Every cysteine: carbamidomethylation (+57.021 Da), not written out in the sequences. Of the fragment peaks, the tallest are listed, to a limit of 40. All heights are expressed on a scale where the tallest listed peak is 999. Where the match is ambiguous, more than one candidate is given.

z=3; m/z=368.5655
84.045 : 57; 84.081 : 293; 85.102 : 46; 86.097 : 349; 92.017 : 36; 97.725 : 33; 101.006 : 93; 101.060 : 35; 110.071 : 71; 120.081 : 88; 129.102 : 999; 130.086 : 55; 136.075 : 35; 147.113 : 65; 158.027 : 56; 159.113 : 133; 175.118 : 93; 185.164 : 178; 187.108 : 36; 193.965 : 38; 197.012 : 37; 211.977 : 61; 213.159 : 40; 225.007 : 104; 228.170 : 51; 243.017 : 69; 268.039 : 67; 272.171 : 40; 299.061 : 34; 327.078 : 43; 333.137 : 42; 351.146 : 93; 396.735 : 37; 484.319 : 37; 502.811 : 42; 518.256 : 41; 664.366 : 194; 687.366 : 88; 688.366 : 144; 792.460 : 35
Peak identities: y1 +K (147.11), y5 (664.37), y6 +K (792.46), y6^2+ (396.74), y8^2+ +LV (502.81), b2 +VL (213.16), y1-H2O (129.10), y1-NH3 (130.09), a2 (185.16), immonium E-H2O (84.05), immonium K-NH3 (84.08), immonium L/I (86.10), immonium Y (136.08)
Hits:
#1 VLVKPYKEK | confident
Modifications: none
Molecular formula: C53H90N12O13
Calculated mass: 1102.6750 Da
Error: -0.3 ppm
Intensity explained: 58%
Bonds covered: 5 of 8

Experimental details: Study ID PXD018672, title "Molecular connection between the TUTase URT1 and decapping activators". The biological source of the sample is Arabidopsis thaliana. The proteins had been digested by trypsin.